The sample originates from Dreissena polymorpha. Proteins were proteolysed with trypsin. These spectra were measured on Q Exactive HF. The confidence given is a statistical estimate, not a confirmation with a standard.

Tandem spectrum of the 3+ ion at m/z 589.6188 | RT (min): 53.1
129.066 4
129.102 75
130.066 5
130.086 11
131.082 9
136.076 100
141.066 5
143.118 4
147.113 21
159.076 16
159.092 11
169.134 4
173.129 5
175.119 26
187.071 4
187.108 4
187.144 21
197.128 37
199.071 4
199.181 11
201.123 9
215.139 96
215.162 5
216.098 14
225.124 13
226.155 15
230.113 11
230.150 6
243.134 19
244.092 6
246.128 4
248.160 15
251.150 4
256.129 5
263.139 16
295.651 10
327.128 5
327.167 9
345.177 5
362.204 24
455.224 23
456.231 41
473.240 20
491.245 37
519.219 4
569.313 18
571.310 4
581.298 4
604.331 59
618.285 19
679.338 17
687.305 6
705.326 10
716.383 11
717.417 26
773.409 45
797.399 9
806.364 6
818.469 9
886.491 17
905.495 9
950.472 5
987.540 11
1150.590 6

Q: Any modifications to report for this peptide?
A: Modifications to report: none.

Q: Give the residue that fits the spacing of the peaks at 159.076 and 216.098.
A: The residue matching the gap of 57.022 is glycine (G), residue mass 57.021.

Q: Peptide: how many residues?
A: A total of 17 residues.

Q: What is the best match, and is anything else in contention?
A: TGGESNAYTIGFIGSHR (secure, 99%)

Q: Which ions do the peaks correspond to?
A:
175.119 → y1
456.231 → y4
569.313 → y5
716.383 → y6
773.409 → y7
886.491 → y8
987.540 → y9
1150.590 → y10
159.076 → b2
216.098 → b3
141.066 → b2-H2O
327.128 → b4-H2O
131.082 → a2
244.092 → int(GGE)
136.076 → imm(Y)

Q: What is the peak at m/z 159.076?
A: m/z 159.076 is due to b2, that is, the first 2 residues (TG), charge 1+.